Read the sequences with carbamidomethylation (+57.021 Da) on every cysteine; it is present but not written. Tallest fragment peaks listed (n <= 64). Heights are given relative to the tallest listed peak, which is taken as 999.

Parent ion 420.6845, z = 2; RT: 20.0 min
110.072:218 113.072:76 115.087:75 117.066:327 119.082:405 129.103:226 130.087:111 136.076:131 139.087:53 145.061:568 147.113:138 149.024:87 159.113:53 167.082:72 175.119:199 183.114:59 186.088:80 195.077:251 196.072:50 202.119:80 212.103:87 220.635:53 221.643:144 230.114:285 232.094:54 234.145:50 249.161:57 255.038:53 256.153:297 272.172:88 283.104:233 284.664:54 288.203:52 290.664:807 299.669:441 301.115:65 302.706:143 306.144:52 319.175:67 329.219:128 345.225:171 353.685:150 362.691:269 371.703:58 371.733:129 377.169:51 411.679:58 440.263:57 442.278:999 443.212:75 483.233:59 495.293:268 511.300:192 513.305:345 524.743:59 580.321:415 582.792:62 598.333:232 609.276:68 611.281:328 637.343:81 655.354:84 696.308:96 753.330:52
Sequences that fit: {"SGSS(+79.97)PGLR": "99%"}
Calculated monoisotopic mass: 839.3538 Da | Error: +0.7 ppm | Bond coverage: 7 of 7 | Source protein: Serine/arginine repetitive matrix protein 2 (SRRM2, Q9UQ35) | Species: Homo sapiens | Measured neutral mass: 839.354 Da
Annotated peaks:
mz,ion
175.12,y(1) +R
288.20,y(2) +L
345.23,y(3) +G
442.28,y(4) +P
221.64,y(4) 2+
609.28,y(5) +S(+79.97)
696.31,y(6) +S
753.33,y(7) +G
377.17,y(7) 2+
145.06,b(2) +SG
232.09,b(3) +S
511.30,y(5)-H3PO4
256.15,y(5)-H3PO4 2+
598.33,y(6)-H3PO4
299.67,y(6)-H3PO4 2+
655.35,y(7)-H3PO4
301.12,b(4)-H3PO4
117.07,a(2)
411.68,precursor-H2O 2+

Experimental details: Organism(s): Homo sapiens. Sample details: material: brain tissue, hippocampal formation; clinical group: Alzheimer's disease (Braak stage III-IV); extract: Fe(III)-IMAC phosphopeptide enrichment. Proteins were proteolysed with trypsin. The instrument in this experiment was Q Exactive HF; ions were fragmented by HCD.